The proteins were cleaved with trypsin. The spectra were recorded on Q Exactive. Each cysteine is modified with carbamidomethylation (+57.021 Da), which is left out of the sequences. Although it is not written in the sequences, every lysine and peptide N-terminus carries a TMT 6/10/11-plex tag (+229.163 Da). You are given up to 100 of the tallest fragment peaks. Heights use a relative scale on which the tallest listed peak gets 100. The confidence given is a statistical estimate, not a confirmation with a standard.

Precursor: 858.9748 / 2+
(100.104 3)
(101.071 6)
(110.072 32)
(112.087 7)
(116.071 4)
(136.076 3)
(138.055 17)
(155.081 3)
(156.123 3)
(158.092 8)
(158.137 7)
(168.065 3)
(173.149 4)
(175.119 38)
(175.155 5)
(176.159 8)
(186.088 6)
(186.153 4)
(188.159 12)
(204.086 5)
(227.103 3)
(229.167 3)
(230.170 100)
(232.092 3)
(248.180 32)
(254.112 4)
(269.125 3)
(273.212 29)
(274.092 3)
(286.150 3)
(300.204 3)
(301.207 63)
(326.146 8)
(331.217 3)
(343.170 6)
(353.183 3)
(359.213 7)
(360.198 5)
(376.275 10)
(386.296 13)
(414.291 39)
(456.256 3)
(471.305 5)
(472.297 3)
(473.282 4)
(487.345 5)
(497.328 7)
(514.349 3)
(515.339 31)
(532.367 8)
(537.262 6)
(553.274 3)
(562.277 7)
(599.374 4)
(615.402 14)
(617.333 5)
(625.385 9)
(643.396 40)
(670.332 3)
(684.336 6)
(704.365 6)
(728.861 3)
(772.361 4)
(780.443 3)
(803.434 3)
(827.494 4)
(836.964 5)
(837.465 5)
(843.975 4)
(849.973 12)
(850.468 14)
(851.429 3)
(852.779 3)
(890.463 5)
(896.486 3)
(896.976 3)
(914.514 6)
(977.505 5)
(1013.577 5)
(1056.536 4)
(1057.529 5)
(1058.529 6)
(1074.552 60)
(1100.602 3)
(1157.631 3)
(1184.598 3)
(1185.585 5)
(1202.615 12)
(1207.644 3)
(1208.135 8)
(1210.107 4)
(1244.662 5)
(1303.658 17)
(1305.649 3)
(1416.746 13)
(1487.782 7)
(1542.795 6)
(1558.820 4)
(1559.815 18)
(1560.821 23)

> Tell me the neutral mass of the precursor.
Mass (neutral) 1715.935 Da, computed as (m/z − 1.00728) × 2.

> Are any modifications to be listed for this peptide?
No, none.

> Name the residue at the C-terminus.
Arginine, R.

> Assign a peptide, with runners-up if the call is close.
ALTQPSSVSGSLGQR
Probability correct: 99%

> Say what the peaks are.
175.119 → y1 +R
360.198 → y3 +GQ
473.282 → y4 +L
617.333 → y6 +GS
704.365 → y7 +S
803.434 → y8 +V
890.463 → y9 +S
977.505 → y10 +S
1074.552 → y11 +P
1202.615 → y12 +Q
1303.658 → y13 +T
1416.746 → y14 +L
301.207 → b1 +A
414.291 → b2 +L
515.339 → b3 +T
643.396 → b4 +Q
827.494 → b6 +PS
914.514 → b7 +S
1013.577 → b8 +V
1100.602 → b9 +S
1157.631 → b10 +G
1244.662 → b11 +S
158.092 → y1-NH3
286.150 → y2-NH3
343.170 → y3-NH3
456.256 → y4-NH3
1056.536 → y11-H2O
1057.529 → y11-NH3
1184.598 → y12-H2O
1185.585 → y12-NH3
497.328 → b3-H2O
625.385 → b4-H2O
273.212 → a1
386.296 → a2
487.345 → a3
615.402 → a4
849.973 → parent-H2O^2+
850.468 → parent-NH3^2+
186.088 → internal GQ
232.092 → internal SGS
101.071 → immonium Q
112.087 → immonium R-NH3
230.170 → tag ion
1058.529 → y11-NH3 iso1

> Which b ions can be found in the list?
b1, b2, b3, b4, b6, b7, b8, b9, b10 and b11.